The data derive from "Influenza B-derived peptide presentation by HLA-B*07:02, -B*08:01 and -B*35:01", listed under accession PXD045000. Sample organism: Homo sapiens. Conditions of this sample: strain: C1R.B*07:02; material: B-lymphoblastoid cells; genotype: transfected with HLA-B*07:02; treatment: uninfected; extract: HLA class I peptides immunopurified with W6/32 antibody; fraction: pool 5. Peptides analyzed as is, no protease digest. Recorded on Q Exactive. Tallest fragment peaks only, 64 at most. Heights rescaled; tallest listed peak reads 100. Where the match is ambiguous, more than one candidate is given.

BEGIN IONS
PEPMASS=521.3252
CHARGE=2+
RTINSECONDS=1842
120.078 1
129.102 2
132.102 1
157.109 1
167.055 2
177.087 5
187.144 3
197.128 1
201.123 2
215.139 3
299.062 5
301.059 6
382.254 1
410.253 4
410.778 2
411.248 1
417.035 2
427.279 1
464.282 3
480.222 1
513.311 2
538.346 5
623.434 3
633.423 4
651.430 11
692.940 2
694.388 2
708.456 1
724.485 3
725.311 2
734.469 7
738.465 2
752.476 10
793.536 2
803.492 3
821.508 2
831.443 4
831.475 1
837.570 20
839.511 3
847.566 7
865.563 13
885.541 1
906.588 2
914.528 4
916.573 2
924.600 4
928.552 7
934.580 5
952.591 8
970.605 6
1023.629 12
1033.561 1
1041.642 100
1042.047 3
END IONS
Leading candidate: RPGVKLTLSA
Confidence in the match: almost certain
Mods: none; Formula: C46H84N14O13; Share of listed intensity explained: 65%; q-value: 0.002; Precursor neutral mass: 1040.636 Da; Order not shown by the fragments: P2-V4
Ions assigned: {"prec": 1041.642, "a8": 837.570, "b8": 865.563, "b6": 651.430, "b7": 752.476, "b9": 952.591, "b7-H2O": 734.469, "y2": 177.087, "b9-H2O": 934.580, "b5": 538.346, "a9": 924.600, "b4": 410.253, "b6-H2O": 633.423, "a6": 623.434, "a7": 724.485, "y9": 885.541, "a4": 382.254}